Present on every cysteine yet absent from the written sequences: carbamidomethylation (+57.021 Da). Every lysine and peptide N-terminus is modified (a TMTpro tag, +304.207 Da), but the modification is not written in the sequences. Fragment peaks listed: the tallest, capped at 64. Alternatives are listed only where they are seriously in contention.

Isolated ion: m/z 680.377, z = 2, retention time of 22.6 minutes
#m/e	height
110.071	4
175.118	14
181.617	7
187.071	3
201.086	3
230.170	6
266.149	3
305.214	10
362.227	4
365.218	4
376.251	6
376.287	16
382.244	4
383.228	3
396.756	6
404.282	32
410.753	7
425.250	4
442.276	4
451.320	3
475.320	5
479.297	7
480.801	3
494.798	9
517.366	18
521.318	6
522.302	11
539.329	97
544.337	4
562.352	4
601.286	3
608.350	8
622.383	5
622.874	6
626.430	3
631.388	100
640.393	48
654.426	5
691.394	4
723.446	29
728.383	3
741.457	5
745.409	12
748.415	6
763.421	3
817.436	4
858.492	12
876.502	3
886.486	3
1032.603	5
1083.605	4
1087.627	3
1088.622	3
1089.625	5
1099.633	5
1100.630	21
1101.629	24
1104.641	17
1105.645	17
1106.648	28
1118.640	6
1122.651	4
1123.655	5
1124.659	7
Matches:
1. VLHS(+79.97)PPAVR (high)
Modifications: phosphorylation on S4; Elemental formula: C52[13C]7H100N15[15N]2O17P; Monoisotopic mass: 1358.7396 Da; Bonds covered: 6 of 8; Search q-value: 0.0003; From protein: Microtubule cross-linking factor 1 (MTCL1, Q9Y4B5); Position in protein: 1511-1519; Measured neutral mass: 1358.739 Da
Labelled peaks: 175.12 is y1, 442.28 is y4, 539.33 is y5, 404.28 is b1, 517.37 is b2, 654.43 is b3, 425.25 is y4-17, 522.30 is y5-17, 608.35 is y6-98, 745.41 is y7-98, 858.49 is y8-98, 723.45 is b4-98, 362.23 is b4-98(2+), 410.75 is b5-98(2+), 494.80 is b7-98(2+), 544.34 is b8-98(2+), 376.29 is a1, 626.43 is a3, 631.39 is parent-98(2+), 266.15 is int PPA, 365.22 is int PPAV, 110.07 is imm. H, 305.21 is cleaved tag

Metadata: Sampled organism(s): Homo sapiens. Conditions of this sample: strain: RPE1; material: cells; tmt mix: wild type and Cdh1 mutant, barasertib and untreated. Enzymatic digestion was performed using trypsin. The peptide ions were fragmented by HCD; the mass spectrometer was Orbitrap Eclipse.